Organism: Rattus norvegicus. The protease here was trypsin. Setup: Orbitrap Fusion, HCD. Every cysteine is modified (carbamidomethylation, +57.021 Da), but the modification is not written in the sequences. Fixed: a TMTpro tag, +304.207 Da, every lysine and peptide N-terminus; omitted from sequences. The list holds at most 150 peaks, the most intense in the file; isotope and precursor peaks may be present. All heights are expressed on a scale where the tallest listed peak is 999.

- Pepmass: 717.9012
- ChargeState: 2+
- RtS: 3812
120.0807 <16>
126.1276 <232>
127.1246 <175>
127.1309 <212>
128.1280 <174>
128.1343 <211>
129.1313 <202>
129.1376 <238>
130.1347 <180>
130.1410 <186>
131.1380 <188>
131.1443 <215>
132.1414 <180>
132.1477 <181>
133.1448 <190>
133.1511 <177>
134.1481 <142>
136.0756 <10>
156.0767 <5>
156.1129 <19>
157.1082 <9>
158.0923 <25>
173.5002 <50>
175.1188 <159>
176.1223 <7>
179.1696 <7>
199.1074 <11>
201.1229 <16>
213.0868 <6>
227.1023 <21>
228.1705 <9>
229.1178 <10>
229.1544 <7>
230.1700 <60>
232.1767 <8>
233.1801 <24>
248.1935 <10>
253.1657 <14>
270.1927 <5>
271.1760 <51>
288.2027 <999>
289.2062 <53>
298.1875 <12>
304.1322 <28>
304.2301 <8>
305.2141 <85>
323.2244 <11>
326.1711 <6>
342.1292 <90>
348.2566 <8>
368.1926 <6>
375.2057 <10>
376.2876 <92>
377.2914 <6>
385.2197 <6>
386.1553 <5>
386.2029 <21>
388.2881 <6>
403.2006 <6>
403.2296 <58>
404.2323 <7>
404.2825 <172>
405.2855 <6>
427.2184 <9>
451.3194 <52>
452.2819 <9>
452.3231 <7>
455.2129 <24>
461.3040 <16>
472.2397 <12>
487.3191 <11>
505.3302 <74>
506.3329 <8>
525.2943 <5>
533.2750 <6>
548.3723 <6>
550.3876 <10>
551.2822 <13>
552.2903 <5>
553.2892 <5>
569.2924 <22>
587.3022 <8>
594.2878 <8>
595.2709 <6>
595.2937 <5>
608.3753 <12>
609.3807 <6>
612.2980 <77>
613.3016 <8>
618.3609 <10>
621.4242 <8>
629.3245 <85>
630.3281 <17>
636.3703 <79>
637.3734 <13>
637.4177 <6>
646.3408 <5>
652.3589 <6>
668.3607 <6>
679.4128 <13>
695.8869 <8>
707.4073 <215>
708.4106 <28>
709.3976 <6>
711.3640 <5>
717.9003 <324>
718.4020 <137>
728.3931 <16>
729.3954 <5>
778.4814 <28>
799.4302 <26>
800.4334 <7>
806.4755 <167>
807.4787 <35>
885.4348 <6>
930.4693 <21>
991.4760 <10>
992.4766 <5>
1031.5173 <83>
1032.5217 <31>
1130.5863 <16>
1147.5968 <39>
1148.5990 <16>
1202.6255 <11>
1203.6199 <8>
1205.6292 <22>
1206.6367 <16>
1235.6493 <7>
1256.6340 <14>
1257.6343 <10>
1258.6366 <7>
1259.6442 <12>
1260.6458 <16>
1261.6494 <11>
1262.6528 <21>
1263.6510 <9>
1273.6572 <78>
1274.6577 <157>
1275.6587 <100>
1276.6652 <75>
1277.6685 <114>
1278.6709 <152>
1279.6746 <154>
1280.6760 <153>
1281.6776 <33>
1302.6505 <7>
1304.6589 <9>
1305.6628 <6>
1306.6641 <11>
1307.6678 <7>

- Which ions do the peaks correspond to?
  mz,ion
126.1276,reporter
127.1246,reporter
127.1309,reporter
128.1280,reporter
128.1343,reporter
129.1313,reporter
129.1376,reporter
130.1347,reporter
130.1410,reporter
131.1380,reporter
131.1443,reporter
132.1414,reporter
132.1477,reporter
133.1448,reporter
133.1511,reporter
134.1481,reporter
157.1082,y1-H2O
158.0923,y1-NH3
175.1188,y1
176.1223,y1 isotope
199.1074,int(PE-CO)
201.1229,int(DL-CO)
227.1023,int(PE)
229.1178,int(DL)
270.1927,y2-H2O
271.1760,y2-NH3
288.2027,y2
289.2062,y2 isotope
304.1322,int(TMA)
305.2141,whole tag
326.1711,int(VPE)
342.1292,int(PED)
376.2876,a1
377.2914,a1 isotope
385.2197,y3-H2O
386.2029,y3-NH3
403.2006,int(TMAV)
403.2296,y3
404.2323,y3 isotope
404.2825,b1
405.2855,b1 isotope
455.2129,int(PEDL)
487.3191,b2-H2O
505.3302,b2
506.3329,b2 isotope
608.3753,a3
609.3807,a3 isotope
612.2980,y5-NH3
613.3016,y5-NH3 isotope
618.3609,b3-H2O
629.3245,y5
630.3281,y5 isotope
636.3703,b3
637.3734,b3 isotope
679.4128,a4
707.4073,b4
708.4106,b4 isotope
711.3640,y6-NH3
717.9003,prec++
718.4020,prec++ isotope
728.3931,y6
729.3954,y6 isotope
778.4814,a5
799.4302,y7
800.4334,y7 isotope
806.4755,b5
807.4787,b5 isotope
930.4693,y8
1031.5173,y9
1032.5217,y9 isotope
1147.5968,b8
1148.5990,b8 isotope

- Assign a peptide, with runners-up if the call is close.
  VTMAVPEDLR, probability 99%

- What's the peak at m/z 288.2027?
  The peak at m/z 288.2027 is the ion y2, which here means the last 2 residues (LR), charge 1+.

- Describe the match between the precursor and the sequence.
  The calculated m/z comes out at 717.9009, for an error of +0.4 ppm.

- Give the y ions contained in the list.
  y1, y2, y3, y5, y6, y7, y8 and y9.

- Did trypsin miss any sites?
  Zero missed sites.